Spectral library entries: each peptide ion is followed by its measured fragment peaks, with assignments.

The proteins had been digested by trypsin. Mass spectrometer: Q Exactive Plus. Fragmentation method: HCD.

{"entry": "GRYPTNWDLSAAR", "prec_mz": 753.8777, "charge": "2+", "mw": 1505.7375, "peak_list": {"120.081": 30.0,"127.087": 9.0,"129.066": 6.2,"129.102": 62.6,"130.065": 7.4,"130.086": 17.7,"136.076": [67.2, "imm Y"],"138.066": 7.9,"141.103": 10.1,"143.081": [6.3, "int(AA)"],"143.118": 8.1,"147.113": 24.7,"155.082": 13.9,"157.097": 7.3,"157.109": [6.5, "y_1-H2O"],"158.092": [23.7, "y_1-NH3"],"159.077": [7.5, "int(SA)"],"159.092": [17.0, "imm W"],"169.097": 10.5,"169.134": 8.1,"171.113": 8.6,"172.108": 7.4,"173.093": 6.4,"173.129": [7.7, "int(LS-CO)"],"175.119": [100.0, "y_1"],"183.113": [9.0, "int(LS-H2O)"],"183.149": 7.4,"185.092": 11.2,"185.129": 6.7,"186.123": 9.1,"187.108": 7.6,"197.103": [58.1, "b_2-NH3"],"197.128": 6.8,"199.180": 22.5,"201.123": [19.5, "int(LS)"],"212.103": [13.6, "int(SAA-H2O)"],"214.130": [46.5, "b_2"],"215.138": 6.9,"216.098": [6.7, "int(TN)"],"226.118": 11.9,"227.175": 9.5,"229.119": [9.2, "int(DL)"],"229.130": [9.4, "y_2-NH3"],"230.114": [6.5, "int(SAA)"],"240.134": 8.0,"246.156": [10.2, "y_2"],"299.137": 7.3,"300.167": [6.6, "y_3-NH3"],"325.187": 8.3,"349.196": [9.2, "a_3"],"360.166": [8.9, "b_3-NH3"],"377.195": [9.3, "b_3"],"404.225": [7.8, "y_4"],"517.310": [24.5, "y_5"],"646.354": 8.2,"818.474": 17.6,"832.429": 7.6,"917.537": 10.3,"990.430": 11.2,"1033.510": [8.1, "y_9"],"1130.556": [26.8, "y_10"],"1293.622": [10.4, "y_11"],"1304.641": 9.0,"1350.651": 5.7}}
How sure: 99%